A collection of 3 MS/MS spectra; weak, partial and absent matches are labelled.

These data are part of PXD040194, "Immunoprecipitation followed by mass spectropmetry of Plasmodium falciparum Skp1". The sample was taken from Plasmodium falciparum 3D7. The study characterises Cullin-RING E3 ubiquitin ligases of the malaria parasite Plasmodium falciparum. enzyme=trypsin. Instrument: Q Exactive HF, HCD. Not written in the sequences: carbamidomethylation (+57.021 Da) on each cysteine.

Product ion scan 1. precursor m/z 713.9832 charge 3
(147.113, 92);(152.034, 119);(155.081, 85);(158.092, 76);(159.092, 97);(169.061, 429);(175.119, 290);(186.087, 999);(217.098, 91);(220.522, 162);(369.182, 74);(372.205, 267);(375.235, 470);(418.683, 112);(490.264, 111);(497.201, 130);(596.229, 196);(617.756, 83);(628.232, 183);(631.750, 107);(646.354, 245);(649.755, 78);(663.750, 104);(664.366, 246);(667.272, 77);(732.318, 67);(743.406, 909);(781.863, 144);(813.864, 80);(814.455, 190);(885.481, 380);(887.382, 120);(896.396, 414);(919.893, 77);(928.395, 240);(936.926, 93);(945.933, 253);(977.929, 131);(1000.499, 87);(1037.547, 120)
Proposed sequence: GQVGGDVNVEM[Oxidation]DAAPGVDLSR + a potassium ion in place of a proton (+37.956 Da) (site open)
Certainty: fairly confident
Fragment ions: 155.081 (int(PG)), 158.092 (a2), 169.061 (b2-NH3), 175.119 (y1), 186.087 (b2), 372.205 (y7++), 375.235 (y3), 490.264 (y4), 497.201 (b6-NH3), 646.354 (y6), 743.406 (y7), 781.863 (y15-CH4SO++), 813.864 (y15++), 885.481 (y9), 896.396 (y18-CH4SO++), 919.893 (y18-NH3++), 928.395 (y18++), 945.933 (y19-CH4SO++), 977.929 (y19++), 1000.499 (y10)

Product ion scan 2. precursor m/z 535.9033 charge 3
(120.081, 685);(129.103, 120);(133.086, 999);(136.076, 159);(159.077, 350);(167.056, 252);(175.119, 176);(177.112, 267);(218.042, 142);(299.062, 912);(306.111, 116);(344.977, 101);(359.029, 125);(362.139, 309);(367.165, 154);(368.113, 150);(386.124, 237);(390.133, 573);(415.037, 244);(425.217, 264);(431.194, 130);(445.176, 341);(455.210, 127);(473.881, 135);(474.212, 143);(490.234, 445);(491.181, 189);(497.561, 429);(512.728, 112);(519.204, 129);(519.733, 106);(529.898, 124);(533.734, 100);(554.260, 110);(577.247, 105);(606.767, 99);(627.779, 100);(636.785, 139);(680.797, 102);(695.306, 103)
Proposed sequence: unassigned

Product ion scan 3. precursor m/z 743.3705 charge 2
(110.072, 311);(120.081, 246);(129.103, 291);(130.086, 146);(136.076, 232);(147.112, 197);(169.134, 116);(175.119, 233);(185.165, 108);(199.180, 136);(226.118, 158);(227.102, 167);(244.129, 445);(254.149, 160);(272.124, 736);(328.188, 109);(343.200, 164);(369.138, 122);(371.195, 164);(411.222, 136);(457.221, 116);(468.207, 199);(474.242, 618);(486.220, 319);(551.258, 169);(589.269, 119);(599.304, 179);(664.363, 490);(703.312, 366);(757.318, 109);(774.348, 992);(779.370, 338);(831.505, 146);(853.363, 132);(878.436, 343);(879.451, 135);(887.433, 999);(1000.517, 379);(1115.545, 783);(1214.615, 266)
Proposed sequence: N[Deamidated]GVVDIIANDQGNR
Certainty: confident
Chemical formula: C60H100N20O24; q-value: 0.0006
Fragment ions: 175.119 (y1), 244.129 (a3), 272.124 (b3), 328.188 (int(VDI)), 343.200 (a4), 371.195 (b4), 457.221 (y4-NH3), 468.207 (b5-H2O), 474.242 (y4), 486.220 (b5), 589.269 (y5), 599.304 (b6), 703.312 (y6), 757.318 (y7-NH3), 774.348 (y7), 879.451 (b9-H2O), 887.433 (y8), 1000.517 (y9), 1115.545 (y10), 1214.615 (y11)